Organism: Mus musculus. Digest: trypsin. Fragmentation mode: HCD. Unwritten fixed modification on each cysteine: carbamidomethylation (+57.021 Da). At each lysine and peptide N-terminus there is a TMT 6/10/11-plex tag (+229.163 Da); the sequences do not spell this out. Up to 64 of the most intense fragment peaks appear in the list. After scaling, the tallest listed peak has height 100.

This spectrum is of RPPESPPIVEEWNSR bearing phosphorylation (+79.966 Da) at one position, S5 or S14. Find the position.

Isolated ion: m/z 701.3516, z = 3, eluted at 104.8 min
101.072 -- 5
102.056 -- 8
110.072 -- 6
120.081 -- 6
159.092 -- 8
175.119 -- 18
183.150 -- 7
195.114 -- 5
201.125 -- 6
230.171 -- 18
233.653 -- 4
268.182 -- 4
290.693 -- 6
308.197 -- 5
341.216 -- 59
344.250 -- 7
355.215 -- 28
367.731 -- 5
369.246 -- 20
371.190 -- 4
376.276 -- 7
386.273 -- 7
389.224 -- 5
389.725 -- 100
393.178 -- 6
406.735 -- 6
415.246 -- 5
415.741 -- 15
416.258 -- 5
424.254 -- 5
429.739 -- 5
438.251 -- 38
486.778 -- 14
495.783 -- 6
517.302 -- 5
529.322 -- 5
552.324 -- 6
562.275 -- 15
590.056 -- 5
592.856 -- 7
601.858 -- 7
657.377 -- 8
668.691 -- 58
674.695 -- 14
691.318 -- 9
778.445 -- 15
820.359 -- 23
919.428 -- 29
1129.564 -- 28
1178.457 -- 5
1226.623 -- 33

Modification site S5, peptide RPPES[+79.9663]PPIVEEWNSR. Take y7 at 919.428, y9 at 1129.564 and y10 at 1226.623: this evidence fits S5 and not S14.

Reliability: almost certain
Peak labels:
* 389.725 = b5-H3PO4^2+
* 668.691 = precursor-H3PO4^3+
* 438.251 = b6-H3PO4^2+
* 1226.623 = y10
* 919.428 = y7
* 355.215 = b4^2+
* 1129.564 = y9
* 820.359 = y6
* 230.171 = cleaved tag
* 175.119 = y1
* 562.275 = y4
* 778.445 = b5-H3PO4
* 486.778 = b7-H3PO4^2+
* 691.318 = y5
* 159.092 = W immonium
* 657.377 = b10-H3PO4^2+
* 102.056 = E immonium
* 386.273 = b1
* 592.856 = b9-H3PO4^2+
* 290.693 = b3^2+
* 195.114 = int(PP)
* 308.197 = int(PPI)
* 233.653 = b2-NH3^2+